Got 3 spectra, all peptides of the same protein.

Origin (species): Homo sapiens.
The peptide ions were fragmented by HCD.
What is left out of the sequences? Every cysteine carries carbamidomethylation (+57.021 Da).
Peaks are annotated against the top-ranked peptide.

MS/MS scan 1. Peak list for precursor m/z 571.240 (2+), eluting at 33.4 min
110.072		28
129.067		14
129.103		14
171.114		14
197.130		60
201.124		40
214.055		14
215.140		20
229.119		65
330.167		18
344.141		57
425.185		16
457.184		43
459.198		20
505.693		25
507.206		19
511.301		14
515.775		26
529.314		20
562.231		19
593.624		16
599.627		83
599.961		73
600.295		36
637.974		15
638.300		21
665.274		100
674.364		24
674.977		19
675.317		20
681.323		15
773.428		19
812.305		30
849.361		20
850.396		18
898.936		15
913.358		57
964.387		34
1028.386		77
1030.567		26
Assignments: 110.072 (immonium H); 201.124 (a2); 229.119 (b2); 330.167 (b3); 344.141 (y3); 425.185 (y8-CH4SO^2); 457.184 (y8^2); 459.198 (b4-H2O); 505.693 (y9-H2O^2); 507.206 (y4); 562.231 (prec-H2O^2); 665.274 (y6); 812.305 (y7); 849.361 (y8-CH4SO); 913.358 (y8); 964.387 (y9-CH4SO); 1028.386 (y9)
Assignment: IDTM[Oxidation]GTYHGM - 0.99

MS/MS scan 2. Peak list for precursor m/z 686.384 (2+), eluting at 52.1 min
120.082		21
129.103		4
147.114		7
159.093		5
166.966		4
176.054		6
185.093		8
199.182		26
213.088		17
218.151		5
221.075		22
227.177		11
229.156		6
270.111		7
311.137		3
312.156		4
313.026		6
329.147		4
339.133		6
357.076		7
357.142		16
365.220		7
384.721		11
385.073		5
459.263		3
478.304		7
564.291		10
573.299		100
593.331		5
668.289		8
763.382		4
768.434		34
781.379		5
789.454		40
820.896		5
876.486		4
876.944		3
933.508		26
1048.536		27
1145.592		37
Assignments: 120.082 (immonium F); 129.103 (y1-H2O); 147.114 (y1); 185.093 (int. SP); 199.182 (a2); 213.088 (int. PD); 218.151 (y2); 227.177 (b2); 270.111 (int. PDG); 312.156 (int. PVD); 357.142 (int. PDGS); 365.220 (y3); 478.304 (y4); 564.291 (y11-H2O^2); 573.299 (y11^2); 593.331 (y5); 789.454 (y7); 876.486 (y8); 933.508 (y9); 1048.536 (y10); 1145.592 (y11)
Assignment: LLPDGSPVDIFAK - 0.99

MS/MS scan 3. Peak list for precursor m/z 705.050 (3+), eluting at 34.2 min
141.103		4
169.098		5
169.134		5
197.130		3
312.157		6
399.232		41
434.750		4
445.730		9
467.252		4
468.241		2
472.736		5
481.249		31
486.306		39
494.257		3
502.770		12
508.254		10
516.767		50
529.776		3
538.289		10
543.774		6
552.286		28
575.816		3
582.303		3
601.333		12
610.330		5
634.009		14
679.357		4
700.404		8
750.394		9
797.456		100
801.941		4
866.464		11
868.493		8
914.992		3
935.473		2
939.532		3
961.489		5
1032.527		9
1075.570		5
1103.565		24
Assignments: 141.103 (int. AP-CO); 169.098 (int. AP); 169.134 (int. PV-CO); 197.130 (int. PV); 312.157 (int. PVD); 399.232 (y7^2); 434.750 (y8^2); 486.306 (y4); 575.816 (y11^2); 601.333 (y5); 610.330 (y17^3); 634.009 (y18^3); 679.357 (int. PEQRPA); 700.404 (y6); 797.456 (y7); 801.941 (y15^2); 866.464 (y16^2); 868.493 (y8); 914.992 (y17^2); 939.532 (y9)
Assignment: GRAPEQRPAPNAAPVDPTLR - 0.99

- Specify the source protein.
  Parafibromin (CDC73, Q6P1J9).

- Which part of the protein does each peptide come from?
  GRAPEQRPAPNAAPVDPTLR (262-281), IDTMGTYHGM (309-318), LLPDGSPVDIFAK (460-472).

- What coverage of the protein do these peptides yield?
  The peptides cover 43 of the 531 residues, i.e. 8%.